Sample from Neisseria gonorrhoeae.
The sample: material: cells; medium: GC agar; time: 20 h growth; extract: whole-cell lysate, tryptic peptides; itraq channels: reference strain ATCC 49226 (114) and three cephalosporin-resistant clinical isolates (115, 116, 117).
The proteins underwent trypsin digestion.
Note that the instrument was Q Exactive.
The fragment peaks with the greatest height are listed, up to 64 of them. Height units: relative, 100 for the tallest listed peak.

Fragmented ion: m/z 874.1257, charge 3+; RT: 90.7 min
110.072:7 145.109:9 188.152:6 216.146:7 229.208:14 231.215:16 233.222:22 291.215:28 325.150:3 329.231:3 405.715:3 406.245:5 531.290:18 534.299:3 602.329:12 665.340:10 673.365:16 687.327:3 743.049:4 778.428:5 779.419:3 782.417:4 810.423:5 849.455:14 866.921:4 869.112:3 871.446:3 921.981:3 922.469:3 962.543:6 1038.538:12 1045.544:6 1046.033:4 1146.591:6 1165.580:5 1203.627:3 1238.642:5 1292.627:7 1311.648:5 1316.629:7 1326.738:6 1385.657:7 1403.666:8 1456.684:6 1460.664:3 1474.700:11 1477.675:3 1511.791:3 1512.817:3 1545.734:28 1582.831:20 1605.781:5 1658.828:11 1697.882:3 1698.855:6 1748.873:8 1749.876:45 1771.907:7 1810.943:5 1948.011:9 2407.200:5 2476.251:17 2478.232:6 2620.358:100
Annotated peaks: no ion series assigned
Leading candidate: unidentified